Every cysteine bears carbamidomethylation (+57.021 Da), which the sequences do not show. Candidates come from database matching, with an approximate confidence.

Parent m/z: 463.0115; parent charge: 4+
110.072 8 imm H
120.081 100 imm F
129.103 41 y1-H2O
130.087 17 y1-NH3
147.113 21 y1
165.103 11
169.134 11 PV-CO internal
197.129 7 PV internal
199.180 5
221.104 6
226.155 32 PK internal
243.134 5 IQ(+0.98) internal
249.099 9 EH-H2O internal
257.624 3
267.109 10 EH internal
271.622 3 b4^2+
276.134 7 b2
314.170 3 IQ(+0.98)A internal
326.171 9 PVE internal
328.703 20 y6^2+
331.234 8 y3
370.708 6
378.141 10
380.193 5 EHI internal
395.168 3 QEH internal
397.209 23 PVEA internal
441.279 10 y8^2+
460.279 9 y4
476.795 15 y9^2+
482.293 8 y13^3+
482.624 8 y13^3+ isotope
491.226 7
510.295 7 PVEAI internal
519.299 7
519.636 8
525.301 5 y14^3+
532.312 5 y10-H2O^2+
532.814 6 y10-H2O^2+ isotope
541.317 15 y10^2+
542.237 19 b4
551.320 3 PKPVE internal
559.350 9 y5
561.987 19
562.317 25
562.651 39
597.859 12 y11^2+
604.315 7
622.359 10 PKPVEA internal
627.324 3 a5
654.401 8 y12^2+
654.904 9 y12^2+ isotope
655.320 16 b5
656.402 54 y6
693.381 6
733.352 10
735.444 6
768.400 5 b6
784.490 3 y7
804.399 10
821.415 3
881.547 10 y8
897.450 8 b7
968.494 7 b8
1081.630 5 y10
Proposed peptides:
#1 FQEHIIQ(+0.98)APKPVEAIK (99%)
Elemental formula: C86H137N21O24
Calculated mass: 1848.0145 Da
Intensity explained: 77%
Backbone bonds with an ion: 13 of 15

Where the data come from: The sample comes from Homo sapiens. The proteins were cleaved with trypsin. Fragmentation method: HCD.